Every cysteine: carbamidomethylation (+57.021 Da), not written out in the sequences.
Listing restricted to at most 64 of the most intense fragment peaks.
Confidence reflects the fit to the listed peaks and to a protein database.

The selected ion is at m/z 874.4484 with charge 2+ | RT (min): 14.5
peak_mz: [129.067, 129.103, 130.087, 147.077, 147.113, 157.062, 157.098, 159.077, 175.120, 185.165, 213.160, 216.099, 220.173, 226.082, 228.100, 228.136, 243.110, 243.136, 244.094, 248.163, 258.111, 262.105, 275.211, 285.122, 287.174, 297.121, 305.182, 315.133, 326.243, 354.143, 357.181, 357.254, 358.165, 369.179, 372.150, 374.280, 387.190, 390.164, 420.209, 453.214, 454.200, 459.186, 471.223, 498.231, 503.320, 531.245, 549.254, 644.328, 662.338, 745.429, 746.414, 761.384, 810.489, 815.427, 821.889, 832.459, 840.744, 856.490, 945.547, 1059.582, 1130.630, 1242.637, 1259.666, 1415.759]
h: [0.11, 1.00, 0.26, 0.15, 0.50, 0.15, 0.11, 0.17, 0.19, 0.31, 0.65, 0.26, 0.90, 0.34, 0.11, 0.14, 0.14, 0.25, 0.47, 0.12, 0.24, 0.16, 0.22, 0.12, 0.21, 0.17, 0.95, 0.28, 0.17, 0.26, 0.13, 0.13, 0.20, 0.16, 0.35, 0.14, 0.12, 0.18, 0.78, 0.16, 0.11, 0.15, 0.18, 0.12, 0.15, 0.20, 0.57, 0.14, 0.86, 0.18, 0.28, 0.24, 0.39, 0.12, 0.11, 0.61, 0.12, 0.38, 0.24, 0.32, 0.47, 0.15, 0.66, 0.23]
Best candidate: SSSAGVEANISNQEVKK
Estimated confidence: 99%
Modifications: none | Molecular formula: C71H122N22O29 | Monoisotopic mass: 1746.8748 Da | Precursor mass error: +4.3 ppm | Bond coverage: 13 of 16 | Source protein: Myosin-1 (MYO1, P08964) | Measured neutral mass: 1746.882 Da | Order not fixed by the main ion series: N12-Q13
Matched peaks:
129.103  y1-H2O
1259.666  y11
832.459  y7
147.113  y1
1130.630  y10
244.094  b3-H2O
372.150  b5-H2O
1059.582  y9
315.133  b4-H2O
130.087  y1-NH3
216.099  internal-SAG
945.547  y8
1415.759  y13
275.211  y2
390.164  b5
745.429  y6
471.223  b6-H2O
262.105  b3
157.062  b2-H2O
503.320  y4
459.186  internal-SNQE
1242.637  y11-NH3
147.077  a2
228.136  internal-AGV
374.280  y3
357.254  y3-NH3
357.181  internal-QEV
815.427  y7-NH3

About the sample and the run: The biological source of the sample is Saccharomyces cerevisiae. Conditions of this sample: strain: BY4741; material: anti-HA immunoprecipitate of cell lysate; genotype: rub1 deletion expressing HA-tagged P. falciparum NEDD8; treatment: anti-HA immunoprecipitation; medium: YPD; extract: in-gel tryptic digest. The protease here was trypsin. Fragmentation: HCD; instrument: Q Exactive HF.